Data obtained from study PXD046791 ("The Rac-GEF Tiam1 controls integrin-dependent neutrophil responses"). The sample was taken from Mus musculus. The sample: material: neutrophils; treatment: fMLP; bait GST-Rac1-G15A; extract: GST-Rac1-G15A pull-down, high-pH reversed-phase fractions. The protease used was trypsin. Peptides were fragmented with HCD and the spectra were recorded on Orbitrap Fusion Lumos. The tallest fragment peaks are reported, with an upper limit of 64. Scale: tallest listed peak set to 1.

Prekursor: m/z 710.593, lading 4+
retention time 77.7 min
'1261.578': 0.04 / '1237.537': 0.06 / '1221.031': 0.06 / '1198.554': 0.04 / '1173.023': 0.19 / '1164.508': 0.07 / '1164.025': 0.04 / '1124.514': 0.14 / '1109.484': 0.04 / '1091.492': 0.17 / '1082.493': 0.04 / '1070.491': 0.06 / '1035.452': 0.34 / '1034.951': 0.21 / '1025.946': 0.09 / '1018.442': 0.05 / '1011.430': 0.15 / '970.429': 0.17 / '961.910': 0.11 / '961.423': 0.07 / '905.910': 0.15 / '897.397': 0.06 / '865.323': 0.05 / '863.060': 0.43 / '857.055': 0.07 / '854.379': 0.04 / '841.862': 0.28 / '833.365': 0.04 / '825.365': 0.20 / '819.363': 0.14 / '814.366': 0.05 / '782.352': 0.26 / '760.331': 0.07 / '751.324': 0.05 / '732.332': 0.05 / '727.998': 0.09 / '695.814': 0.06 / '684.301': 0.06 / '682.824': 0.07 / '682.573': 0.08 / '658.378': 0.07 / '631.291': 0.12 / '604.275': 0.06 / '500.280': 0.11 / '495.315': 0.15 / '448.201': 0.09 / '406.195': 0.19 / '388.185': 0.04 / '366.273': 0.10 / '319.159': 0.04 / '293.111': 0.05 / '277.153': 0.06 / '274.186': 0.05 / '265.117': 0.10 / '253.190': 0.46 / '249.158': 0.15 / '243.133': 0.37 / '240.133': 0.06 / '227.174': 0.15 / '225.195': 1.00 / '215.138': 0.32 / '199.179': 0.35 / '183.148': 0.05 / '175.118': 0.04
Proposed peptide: [+26.0157]-LLLEYLEEKYEEHLYERDEGDK
Confidence in the match: 70%
Annotation:
199.179: internal LL-CO
215.138: internal LE-CO
225.195: a2
227.174: internal LL
243.133: internal LE
249.158: internal YL-CO
253.190: b2
265.117: internal EY-CO
277.153: internal YL
293.111: internal EY
319.159: y3
366.273: b3
388.185: internal LEY-H2O
406.195: internal LEY
448.201: y4
495.315: b4
604.275: y14+++
631.291: y10++
658.378: b5
695.814: y11++
727.998: y17+++
751.324: y12-H2O++
760.331: y12++
782.352: y18+++
825.365: y19+++
841.862: y13++
863.060: y20+++
897.397: y14-NH3++
905.910: y14++
961.423: y15-H2O++
961.910: y15-NH3++
970.429: y15++
1011.430: y8
1025.946: y16-H2O++
1034.951: y16++
1035.452: y16++ M+1
1082.493: y17-H2O++
1091.492: y17++
1124.514: y9
1164.025: y18-H2O++
1164.508: y18-NH3++
1173.023: y18++
1237.537: y19++
1261.578: y10